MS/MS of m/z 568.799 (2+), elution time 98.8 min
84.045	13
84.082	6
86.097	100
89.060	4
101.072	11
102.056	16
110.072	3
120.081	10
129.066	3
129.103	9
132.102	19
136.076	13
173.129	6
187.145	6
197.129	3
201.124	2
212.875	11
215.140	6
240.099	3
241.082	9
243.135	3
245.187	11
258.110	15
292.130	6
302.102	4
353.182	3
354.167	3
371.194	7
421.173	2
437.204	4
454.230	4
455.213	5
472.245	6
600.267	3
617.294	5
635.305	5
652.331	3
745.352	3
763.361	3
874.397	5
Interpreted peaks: y1 +L 132.102, y2 +L 245.187, b2 +QE 258.110, b3 +L 371.194, b4 +T 472.245, b5 +Y 635.305, b6 +Q 763.361, b2-H2O 240.099, b2-NH3 241.082, b3-H2O 353.182, b3-NH3 354.167, b4-H2O 454.230, b4-NH3 455.213, b5-H2O 617.294, b6-H2O 745.352, b7-H2O 874.397, a1 101.072, internal LT-CO 187.145, internal LT-H2O 197.129, internal LT 215.140, internal EL 243.135, internal YQ 292.130, internal YQE 421.173, immonium E-H2O 84.045, immonium L/I 86.097, immonium E 102.056, immonium Y 136.076
Likeliest peptide: QELTYQELL [99%]
PTMs: none; Monoisotopic mass: 1135.5761 Da; Cleavages seen: 7 of 8; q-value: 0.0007; Order not shown by the fragments: Q1-E2

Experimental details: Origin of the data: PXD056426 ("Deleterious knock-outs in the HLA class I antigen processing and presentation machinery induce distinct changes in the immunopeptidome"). The biological material was derived from Homo sapiens. Experimental condition: strain: HAP1; material: cultured cells; extract: HLA class I immunopeptides (W6/32 immunoprecipitation). Prep note: protease digestion skipped. Instrument: Q Exactive HF, HCD.